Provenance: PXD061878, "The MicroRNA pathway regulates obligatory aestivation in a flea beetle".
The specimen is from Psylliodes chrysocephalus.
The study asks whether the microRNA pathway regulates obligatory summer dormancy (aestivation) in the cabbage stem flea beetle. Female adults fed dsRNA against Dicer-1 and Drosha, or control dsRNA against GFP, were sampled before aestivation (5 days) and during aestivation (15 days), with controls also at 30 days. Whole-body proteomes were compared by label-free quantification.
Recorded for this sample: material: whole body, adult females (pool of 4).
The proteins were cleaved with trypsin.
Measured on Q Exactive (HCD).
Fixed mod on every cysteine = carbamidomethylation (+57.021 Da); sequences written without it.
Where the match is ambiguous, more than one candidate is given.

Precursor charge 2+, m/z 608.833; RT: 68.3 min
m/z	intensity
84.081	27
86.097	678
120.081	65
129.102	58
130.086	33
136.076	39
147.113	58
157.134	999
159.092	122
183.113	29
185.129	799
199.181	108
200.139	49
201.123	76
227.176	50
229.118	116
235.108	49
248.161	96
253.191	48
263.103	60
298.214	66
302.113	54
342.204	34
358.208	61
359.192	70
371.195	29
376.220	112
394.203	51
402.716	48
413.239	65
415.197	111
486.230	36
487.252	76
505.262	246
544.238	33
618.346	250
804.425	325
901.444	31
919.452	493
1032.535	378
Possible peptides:
1. ALLDWLEQTK	0.99
Modified residues: none; Chemical formula: C56H89N13O17; Theoretical neutral mass: 1215.6499 Da; Explained intensity: 94%; Backbone bonds with an ion: 8 of 9; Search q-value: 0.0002; Protein: Vacuolar protein sorting-associated protein VTA1-like protein (PSYICH_LOCUS6112, A0A9P0CR36); Protein positions: 61-70; Organism: Psylliodes chrysocephalus; Measured neutral mass: 1215.651 Da; Order not fixed by the main ion series: A1-L2
Ions assigned: 147.113 is y1, 248.161 is y2, 376.220 is y3, 505.262 is y4, 618.346 is y5, 804.425 is y6, 402.716 is y6^2, 919.452 is y7, 1032.535 is y8, 185.129 is b2, 298.214 is b3, 413.239 is b4, 129.102 is y1-18, 130.086 is y1-17, 358.208 is y3-18, 359.192 is y3-17, 487.252 is y4-18, 394.203 is y6-17^2, 901.444 is y7-18, 157.134 is a2, 199.181 is internal-LL-28, 201.123 is internal-LD-28, 227.176 is internal-LL, 229.118 is internal-LD, 302.113 is internal-DW, 342.204 is internal-LLD, 371.195 is internal-LEQ, 415.197 is internal-LDW, 544.238 is internal-DWLE, 84.081 is imm K-17, 86.097 is imm L/I, 159.092 is imm W